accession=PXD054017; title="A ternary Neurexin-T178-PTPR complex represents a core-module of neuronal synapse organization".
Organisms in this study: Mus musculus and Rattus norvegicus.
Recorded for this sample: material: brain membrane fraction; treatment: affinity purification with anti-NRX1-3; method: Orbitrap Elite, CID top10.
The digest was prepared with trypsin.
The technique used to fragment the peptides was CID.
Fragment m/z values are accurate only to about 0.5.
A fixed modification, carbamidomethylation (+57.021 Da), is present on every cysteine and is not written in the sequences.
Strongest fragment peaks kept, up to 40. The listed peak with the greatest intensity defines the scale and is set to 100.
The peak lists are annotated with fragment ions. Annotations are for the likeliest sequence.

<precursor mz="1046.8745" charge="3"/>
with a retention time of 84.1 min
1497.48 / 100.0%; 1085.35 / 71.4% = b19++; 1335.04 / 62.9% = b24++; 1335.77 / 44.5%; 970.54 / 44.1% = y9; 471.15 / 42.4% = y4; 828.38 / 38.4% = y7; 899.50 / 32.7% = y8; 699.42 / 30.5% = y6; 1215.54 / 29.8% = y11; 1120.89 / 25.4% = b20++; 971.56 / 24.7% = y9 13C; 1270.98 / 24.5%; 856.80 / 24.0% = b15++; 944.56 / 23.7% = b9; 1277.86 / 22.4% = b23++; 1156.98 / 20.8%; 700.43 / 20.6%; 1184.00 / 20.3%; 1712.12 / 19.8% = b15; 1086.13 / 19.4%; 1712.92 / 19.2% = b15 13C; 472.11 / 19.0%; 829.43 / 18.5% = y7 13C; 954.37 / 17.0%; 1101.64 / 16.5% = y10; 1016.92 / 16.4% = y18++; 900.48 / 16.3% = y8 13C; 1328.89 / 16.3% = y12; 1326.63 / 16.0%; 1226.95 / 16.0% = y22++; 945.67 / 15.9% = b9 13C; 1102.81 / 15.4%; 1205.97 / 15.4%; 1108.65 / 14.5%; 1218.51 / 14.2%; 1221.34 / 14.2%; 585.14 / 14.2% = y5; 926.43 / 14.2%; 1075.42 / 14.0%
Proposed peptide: LFQGQLSGLYYDGLK[Formyl]VLNMAAENNPNIK - strong
Modifications: formylation on K15
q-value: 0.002
Observed mass: 3137.602 Da
Order not fixed by the main ion series: L1-L6, S7-L9, Y11-K15, P25-K28